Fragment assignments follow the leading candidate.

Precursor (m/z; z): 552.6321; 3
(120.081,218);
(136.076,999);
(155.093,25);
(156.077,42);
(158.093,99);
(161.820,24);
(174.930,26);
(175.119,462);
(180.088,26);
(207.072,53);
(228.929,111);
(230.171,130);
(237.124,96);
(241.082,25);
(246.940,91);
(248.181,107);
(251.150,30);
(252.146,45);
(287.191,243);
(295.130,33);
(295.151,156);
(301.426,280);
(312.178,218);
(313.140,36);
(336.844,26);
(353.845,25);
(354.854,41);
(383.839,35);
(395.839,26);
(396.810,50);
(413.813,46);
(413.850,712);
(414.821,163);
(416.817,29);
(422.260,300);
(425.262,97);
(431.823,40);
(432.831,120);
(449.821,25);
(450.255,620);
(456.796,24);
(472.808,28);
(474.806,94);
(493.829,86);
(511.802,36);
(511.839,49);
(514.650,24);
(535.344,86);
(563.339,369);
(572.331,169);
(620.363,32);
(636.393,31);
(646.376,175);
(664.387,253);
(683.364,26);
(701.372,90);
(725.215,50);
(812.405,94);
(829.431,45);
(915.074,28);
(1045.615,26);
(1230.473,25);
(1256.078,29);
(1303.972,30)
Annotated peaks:
175.12	y1 +R
312.18	y2 +H
425.26	y3 +L
572.33	y4 +F
701.37	y5 +E
829.43	y6 +Q
287.19	b1 +[TMT6plex]-G
450.26	b2 +Y
563.34	b3 +I
664.39	b4 +T
158.09	y1-17
295.15	y2-17
683.36	y5-18
812.41	y6-17
646.38	b4-18
422.26	a2
535.34	a3
636.39	a4
251.15	int(LH)
120.08	imm(F)
136.08	imm(Y)
230.17	whole tag
What it could be:
1. [TMT6plex]-GYITYQEFLHR	secure, 99%
Chemical formula: C75[13C]4H115N18[15N]O20
Calculated mass: 1654.8670 Da
Precursor mass error: +4.5 ppm
Bond coverage: 10 of 10
Taxon: Mus musculus
Observed mass: 1654.874 Da
Order taken from the database: none

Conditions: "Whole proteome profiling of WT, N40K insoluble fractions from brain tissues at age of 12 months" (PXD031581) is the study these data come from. Species sampled: Mus musculus. Experimental condition: run type: fraction series; material: hippocampus; time: 12 months of age; extract: RIPA-insoluble fraction (8 M urea, 2% SDS); tmt mix: wild type and N40K transgenic; fraction: 15. The proteins had been digested by trypsin. Mass spectrometer Q Exactive HF, fragmentation HCD.